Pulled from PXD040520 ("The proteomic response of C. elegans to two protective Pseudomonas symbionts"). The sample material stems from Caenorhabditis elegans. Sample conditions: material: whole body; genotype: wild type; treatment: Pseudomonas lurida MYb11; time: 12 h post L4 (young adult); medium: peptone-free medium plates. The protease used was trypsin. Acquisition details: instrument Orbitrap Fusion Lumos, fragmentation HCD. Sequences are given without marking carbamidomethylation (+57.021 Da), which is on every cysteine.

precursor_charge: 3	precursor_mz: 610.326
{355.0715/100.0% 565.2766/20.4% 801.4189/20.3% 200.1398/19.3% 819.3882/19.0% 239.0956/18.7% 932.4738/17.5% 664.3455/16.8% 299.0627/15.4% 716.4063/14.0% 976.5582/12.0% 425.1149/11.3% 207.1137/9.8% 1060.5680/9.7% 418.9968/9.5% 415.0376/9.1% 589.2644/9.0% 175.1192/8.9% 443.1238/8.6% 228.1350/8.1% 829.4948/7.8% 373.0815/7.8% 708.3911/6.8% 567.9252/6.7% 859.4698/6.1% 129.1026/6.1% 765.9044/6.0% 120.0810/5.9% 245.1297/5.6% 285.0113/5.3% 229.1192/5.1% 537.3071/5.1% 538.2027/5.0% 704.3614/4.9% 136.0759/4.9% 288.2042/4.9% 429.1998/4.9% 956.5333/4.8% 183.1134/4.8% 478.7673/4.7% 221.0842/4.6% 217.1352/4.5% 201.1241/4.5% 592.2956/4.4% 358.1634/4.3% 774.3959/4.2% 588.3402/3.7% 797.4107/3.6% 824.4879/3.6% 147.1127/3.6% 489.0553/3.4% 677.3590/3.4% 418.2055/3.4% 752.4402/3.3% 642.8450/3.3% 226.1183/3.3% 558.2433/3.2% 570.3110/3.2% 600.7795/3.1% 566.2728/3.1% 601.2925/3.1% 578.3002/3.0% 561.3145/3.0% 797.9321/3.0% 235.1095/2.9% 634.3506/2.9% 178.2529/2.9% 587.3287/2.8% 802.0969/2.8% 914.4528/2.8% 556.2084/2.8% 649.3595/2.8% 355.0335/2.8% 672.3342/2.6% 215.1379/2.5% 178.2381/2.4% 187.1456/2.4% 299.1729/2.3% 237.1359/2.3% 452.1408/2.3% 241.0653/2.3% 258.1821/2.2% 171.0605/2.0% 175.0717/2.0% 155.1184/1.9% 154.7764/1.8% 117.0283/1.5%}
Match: NLADLEIKIN[Deamidated]GETELR
Chance of being right: 99%
Formula: C78H133N21O29; Monoisotopic mass: 1827.9578 Da; Share of listed intensity explained: 24%; Bond coverage: 10 of 15; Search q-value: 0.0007; From protein: T-complex protein 1 subunit eta (cct-7, Q9TZS5); Location: 135-150; Taxon: Caenorhabditis elegans; Observed mass: 1827.956 Da
Fragment ions: y14^2 at 801.42, a2 at 200.14, y7 at 819.39, y8 at 932.47, y9 at 1060.57, y1 at 175.12, b2 at 228.14, y12^2 at 708.39, y13^2 at 765.90, y6 at 704.36, y2 at 288.20, internal ADLE at 429.20, internal DLE at 358.16, y11-H2O^2 at 642.85, y10^2 at 587.33, y8-H2O at 914.45, b3 at 299.17